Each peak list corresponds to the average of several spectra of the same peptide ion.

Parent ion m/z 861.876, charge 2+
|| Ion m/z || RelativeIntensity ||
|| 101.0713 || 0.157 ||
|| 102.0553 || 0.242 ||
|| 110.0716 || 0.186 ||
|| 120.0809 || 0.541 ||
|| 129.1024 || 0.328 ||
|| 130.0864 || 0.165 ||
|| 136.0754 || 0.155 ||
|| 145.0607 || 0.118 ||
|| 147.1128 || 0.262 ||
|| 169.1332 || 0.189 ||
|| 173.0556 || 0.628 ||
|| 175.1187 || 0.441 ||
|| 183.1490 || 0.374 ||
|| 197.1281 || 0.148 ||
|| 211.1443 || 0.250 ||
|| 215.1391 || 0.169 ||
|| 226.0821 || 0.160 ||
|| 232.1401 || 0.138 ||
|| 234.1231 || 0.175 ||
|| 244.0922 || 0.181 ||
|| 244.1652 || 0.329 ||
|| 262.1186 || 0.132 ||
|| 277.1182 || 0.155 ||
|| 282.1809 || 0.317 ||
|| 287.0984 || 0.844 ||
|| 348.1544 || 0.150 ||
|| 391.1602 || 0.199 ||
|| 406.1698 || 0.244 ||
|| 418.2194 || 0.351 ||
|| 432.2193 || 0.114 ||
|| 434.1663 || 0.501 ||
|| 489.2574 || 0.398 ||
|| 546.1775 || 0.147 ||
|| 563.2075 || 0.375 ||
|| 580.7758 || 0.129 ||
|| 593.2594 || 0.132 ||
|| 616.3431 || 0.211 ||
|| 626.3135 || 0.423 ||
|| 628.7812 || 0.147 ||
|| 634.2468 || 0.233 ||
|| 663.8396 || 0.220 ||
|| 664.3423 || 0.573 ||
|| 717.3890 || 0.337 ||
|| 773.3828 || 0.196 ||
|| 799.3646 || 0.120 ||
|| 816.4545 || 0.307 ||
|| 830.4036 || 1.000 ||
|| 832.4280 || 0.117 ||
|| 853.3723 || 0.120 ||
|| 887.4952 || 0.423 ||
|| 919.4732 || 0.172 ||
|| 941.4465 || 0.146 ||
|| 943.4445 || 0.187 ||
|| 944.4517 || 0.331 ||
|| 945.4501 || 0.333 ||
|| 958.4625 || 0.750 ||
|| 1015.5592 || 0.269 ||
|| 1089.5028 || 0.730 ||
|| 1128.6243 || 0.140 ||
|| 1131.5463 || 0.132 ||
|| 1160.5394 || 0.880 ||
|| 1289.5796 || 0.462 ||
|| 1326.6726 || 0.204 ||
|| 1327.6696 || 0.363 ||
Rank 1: (+43.01)-ENFEAMQGFHAGWR (99%)
Calculated mass: 1721.7369 Da
Intensity explained: 57%
Protein's organism: Escherichia coli
Order not shown by the fragments: G12-W13
Matched peaks: [(830.4036, "y7"), (1160.5394, "y10"), (287.0984, "b2"), (958.4625, "y8"), (1089.5028, "y9"), (173.0556, "b1"), (120.0809, "immonium F"), (434.1663, "b3"), (1289.5796, "y11"), (175.1187, "y1"), (626.3135, "y5"), (489.2574, "y4"), (563.2075, "b4"), (418.2194, "y3"), (406.1698, "a3"), (102.0553, "immonium E"), (634.2468, "b5"), (391.1602, "int(NFE)"), (773.3828, "y6"), (110.0716, "immonium H"), (234.1231, "int(NF-28)"), (101.0713, "immonium Q"), (277.1182, "int(FE)"), (348.1544, "int(FEA)"), (546.1775, "b4-17"), (262.1186, "int(NF)"), (580.7758, "y10(2+)"), (145.0607, "a1")]

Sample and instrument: Taxonomy: Escherichia coli. Precursor fragmentation: HCD.